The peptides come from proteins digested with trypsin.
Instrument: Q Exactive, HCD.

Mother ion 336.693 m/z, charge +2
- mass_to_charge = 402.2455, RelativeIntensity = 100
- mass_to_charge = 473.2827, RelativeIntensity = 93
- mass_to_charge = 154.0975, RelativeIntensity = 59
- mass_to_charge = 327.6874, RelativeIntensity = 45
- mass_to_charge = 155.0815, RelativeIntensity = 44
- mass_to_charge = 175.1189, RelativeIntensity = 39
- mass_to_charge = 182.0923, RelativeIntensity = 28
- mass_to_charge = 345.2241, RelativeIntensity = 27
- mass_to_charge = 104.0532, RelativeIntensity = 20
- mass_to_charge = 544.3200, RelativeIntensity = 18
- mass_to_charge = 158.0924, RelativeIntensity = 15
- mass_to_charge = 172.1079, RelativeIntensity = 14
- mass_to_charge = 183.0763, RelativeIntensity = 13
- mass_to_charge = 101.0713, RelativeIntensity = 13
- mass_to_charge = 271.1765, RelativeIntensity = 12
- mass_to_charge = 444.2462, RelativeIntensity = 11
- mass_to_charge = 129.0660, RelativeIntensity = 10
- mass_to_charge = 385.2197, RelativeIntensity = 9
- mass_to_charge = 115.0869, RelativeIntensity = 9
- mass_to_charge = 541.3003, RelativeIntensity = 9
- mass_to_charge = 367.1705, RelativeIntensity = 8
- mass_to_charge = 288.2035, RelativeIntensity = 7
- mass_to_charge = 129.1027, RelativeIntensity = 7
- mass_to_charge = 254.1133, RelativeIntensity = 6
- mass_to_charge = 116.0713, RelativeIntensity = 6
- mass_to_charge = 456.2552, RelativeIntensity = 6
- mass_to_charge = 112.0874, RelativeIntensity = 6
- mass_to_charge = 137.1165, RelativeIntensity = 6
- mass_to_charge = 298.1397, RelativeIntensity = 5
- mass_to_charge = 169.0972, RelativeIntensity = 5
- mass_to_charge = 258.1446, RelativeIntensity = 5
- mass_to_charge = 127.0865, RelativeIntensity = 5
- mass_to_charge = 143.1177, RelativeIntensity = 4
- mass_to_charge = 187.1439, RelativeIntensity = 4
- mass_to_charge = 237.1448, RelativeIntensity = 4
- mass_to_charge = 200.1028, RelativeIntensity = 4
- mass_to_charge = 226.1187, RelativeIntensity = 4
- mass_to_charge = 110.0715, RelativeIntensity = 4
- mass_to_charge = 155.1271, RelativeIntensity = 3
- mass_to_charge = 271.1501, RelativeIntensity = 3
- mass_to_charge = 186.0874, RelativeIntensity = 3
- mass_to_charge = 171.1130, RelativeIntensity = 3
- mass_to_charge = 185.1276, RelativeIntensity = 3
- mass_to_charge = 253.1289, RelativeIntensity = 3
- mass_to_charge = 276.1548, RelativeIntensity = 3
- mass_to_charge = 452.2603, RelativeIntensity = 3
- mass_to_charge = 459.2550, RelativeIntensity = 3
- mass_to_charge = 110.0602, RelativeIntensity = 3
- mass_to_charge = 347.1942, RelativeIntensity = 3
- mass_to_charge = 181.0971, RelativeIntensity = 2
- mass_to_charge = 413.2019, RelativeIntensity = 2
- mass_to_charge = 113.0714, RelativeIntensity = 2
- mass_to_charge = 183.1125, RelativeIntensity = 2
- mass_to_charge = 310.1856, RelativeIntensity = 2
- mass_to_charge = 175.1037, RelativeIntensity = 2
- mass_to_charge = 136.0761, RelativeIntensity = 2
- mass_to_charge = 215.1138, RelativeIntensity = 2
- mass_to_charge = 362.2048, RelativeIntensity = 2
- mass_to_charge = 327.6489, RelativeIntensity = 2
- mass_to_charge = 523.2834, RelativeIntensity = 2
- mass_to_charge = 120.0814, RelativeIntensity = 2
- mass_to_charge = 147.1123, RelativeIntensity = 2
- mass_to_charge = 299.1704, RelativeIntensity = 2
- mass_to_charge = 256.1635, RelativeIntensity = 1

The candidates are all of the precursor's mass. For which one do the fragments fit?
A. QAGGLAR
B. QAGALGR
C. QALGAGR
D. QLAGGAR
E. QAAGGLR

Answer: E
Ion matches (b and y): 5 for A, 6 for B, 5 for C, 2 for D and 8 for E.

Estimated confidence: 99%
Fragment ions: 101.0713 [a1] | 112.0874 [imm. R-NH3] | 129.0660 [int(AG)] | 143.1177 [int(GL-CO)] | 158.0924 [y1-NH3] | 171.1130 [int(GL)] | 172.1079 [a2] | 175.1189 [y1] | 182.0923 [b2-H2O] | 183.0763 [b2-NH3] | 186.0874 [int(AGG)] | 200.1028 [b2] | 237.1448 [y5^2] | 253.1289 [b3-H2O] | 254.1133 [b3-NH3] | 271.1765 [y2-NH3] | 288.2035 [y2] | 299.1704 [int(AGGL)] | 327.6874 [precursor-H2O^2] | 345.2241 [y3] | 367.1705 [b5-H2O] | 385.2197 [y4-NH3] | 402.2455 [y4] | 456.2552 [y5-NH3] | 473.2827 [y5] | 544.3200 [y6]